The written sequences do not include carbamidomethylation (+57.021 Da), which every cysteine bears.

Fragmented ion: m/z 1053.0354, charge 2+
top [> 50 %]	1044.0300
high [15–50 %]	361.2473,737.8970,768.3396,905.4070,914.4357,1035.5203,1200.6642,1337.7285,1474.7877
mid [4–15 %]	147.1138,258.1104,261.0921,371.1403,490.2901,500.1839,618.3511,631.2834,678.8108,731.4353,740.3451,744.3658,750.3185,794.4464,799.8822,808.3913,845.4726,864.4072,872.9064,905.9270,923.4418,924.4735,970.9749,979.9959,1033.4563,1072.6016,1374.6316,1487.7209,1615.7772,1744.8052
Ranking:
* EQMELHHQNLNLQETLK 99%
Modified residues: none | Chemical formula: C89H145N27O30S | Protein match: Oxidized low-density lipoprotein receptor 1 (OLR1, P78380) | Protein positions: 119-135 | Species: Homo sapiens
Ions assigned:
  147.1138 y1
  258.1104 b2
  261.0921 int. ME
  361.2473 y3
  371.1403 b3-H2O
  490.2901 y4
  500.1839 b4-H2O
  618.3511 y5
  631.2834 b5
  678.8108 b11-H2O^2+
  731.4353 y6
  737.8970 y12^2+
  740.3451 a6
  744.3658 b12^2+
  768.3396 b6
  794.4464 y13^2+
  799.8822 b13-NH3^2+
  808.3913 b13^2+
  845.4726 y7
  864.4072 b14-NH3^2+
  872.9064 b14^2+
  905.4070 b7
  914.4357 b15-H2O^2+
  923.4418 b15^2+
  924.4735 y15^2+
  970.9749 b16-H2O^2+
  979.9959 y16-NH3^2+
  1033.4563 b8
  1044.0300 precursor-H2O^2+
  1072.6016 y9
  1200.6642 y10
  1337.7285 y11
  1374.6316 b11
  1474.7877 y12
  1487.7209 b12
  1615.7772 b13
  1744.8052 b14

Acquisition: Biological source: Homo sapiens. The protease used was trypsin. The fragmentation method was HCD.